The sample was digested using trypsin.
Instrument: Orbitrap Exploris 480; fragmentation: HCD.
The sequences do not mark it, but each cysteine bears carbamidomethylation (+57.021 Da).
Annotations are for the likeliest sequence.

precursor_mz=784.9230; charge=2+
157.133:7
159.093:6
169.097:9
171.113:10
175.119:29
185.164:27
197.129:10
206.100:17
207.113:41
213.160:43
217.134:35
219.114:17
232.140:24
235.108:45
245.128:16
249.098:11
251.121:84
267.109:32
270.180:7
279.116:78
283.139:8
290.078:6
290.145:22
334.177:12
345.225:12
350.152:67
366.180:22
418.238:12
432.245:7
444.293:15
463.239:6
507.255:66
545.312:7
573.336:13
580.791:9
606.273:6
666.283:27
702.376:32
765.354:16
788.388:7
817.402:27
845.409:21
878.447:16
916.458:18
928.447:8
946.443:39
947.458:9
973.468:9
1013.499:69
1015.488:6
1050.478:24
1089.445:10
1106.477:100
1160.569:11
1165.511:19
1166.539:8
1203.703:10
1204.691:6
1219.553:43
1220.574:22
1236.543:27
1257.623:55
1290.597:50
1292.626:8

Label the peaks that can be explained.
y1 at 175.12, y4 at 418.24, y8 at 788.39, y9 at 845.41, y10 at 916.46, y11 at 1013.50, y11(2+) at 507.26, y12 at 1160.57, y12(2+) at 580.79, y13 at 1257.62, b2 at 213.16, a2 at 185.16, PAGG internal at 283.14

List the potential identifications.
LVVPFPAGGPTDTAAR
Estimated confidence: high, 99%
Competing matches: none found
Likely co-fragmented peptide: MFALCEDEEVIGR (2+, m/z 784.86): y2 at 232.14, b2 at 279.12, y3 at 345.23, b3 at 350.15, y4 at 444.29, b4 at 463.24, y5 at 573.34, y6 at 702.38, y7 at 817.40, y8 at 946.44, y9 at 1106.48, y11 at 1290.60